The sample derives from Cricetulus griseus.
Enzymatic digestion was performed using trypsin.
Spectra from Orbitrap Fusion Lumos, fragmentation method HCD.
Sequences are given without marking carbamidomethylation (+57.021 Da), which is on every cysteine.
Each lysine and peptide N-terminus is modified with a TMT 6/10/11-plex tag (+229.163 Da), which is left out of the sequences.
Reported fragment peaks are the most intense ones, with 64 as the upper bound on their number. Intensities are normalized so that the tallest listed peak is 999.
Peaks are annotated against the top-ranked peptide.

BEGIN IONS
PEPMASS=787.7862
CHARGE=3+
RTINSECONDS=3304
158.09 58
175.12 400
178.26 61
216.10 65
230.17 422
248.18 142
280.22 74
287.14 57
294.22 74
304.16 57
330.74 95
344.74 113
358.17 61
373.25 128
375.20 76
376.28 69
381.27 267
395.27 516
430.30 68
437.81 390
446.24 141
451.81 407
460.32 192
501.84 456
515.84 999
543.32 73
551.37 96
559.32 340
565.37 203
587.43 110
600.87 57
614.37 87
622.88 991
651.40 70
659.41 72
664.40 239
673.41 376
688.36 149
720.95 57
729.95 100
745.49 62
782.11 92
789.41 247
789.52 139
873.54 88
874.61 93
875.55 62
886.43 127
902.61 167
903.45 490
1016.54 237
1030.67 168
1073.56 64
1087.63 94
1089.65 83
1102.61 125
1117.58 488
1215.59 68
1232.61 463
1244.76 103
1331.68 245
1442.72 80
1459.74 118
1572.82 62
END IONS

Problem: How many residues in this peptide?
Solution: Its length is 17 residues.

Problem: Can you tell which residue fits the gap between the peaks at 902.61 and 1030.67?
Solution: The peaks are 128.06 apart, matching glutamine (Q) with residue mass 128.06.

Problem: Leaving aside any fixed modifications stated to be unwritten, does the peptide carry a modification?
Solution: No, none to report.

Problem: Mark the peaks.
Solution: y1 +R (175.12), y2 +E (304.16), y3 +A (375.20), y4 +A (446.24), y5 +L (559.32), y6 +E (688.36), y7 +T (789.41), y8 +N (903.45), y9 +L (1016.54), y10 +T (1117.58), y11 +D (1232.61), y12 +V (1331.68), y13 +Q (1459.74), y14 +L (1572.82), b1 +K (587.43), b1 2+ (294.22), b2 2+ +T (344.74), b3 +T (789.52), b3 2+ (395.27), b4 +L (902.61), b4 2+ (451.81), b5 +Q (1030.67), b5 2+ (515.84), b6 2+ +V (565.37), b7 +D (1244.76), b7 2+ (622.88), b8 2+ +T (673.41), b9 2+ +L (729.95), y1-NH3 (158.09), y2-NH3 (287.14), y3-NH3 (358.17), y8-NH3 (886.43), y11-NH3 (1215.59), y13-NH3 (1442.72), b7-NH3 2+ (614.37), b8-H2O 2+ (664.40), b9-H2O 2+ (720.95), a4 (874.61), parent-NH3 3+ (782.11), internal-NT (216.10), tag ion (230.17)

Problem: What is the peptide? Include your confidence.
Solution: {"KTTLQVDTLNTELAAER": "99%"}

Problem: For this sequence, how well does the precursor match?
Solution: By calculation the m/z is 787.7845, which means an error of +2.2 ppm.

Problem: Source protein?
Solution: Myosin-10 (Myh10, A0A8C2MF92), residues 1792 to 1808.